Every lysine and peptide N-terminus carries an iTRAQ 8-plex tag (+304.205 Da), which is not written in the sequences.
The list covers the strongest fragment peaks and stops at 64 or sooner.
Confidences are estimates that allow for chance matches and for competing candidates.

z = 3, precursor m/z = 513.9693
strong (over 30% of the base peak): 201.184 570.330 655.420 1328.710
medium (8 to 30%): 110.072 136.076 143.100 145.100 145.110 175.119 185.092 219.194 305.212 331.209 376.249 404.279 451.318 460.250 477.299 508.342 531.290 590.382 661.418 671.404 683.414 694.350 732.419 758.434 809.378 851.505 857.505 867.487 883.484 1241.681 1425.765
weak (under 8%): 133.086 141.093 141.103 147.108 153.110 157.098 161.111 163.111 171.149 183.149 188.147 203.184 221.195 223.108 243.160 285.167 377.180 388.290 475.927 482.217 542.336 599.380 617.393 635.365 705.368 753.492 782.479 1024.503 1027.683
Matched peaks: b3 570.330, a4 655.420, H immonium 110.072, b4 683.414, y1 451.318, b1 376.249, Y immonium 136.076, y2 508.342, y4 758.434, cleaved tag 305.212, b6-H2O 851.505, y5 857.505, y3 671.404, b5 782.479, a3 542.336
Best candidate: AHGIVSYGK
Probability correct: 90%
Modified residues: only the fixed ones
Monoisotopic mass: 1538.9030 Da
Precursor error: -11.0 ppm
Share of listed intensity explained: 42%
Source protein: Cathepsin G (CTSG, P08311)
Observed mass: 1538.886 Da
Residues whose order the peaks leave open: H2-G3

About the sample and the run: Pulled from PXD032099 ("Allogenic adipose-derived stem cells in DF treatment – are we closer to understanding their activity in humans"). The biological source of the sample is Homo sapiens. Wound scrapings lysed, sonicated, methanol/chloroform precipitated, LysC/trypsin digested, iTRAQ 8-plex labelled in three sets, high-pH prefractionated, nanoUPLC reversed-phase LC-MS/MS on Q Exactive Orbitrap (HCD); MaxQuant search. Experimental condition: material: wound scraping; clinical group: neuropathic diabetic foot ulcer. Protein cleavage by trypsin. Source instrument: Q Exactive. Fragments with a clear isotope pattern were recalculated as singly charged ions.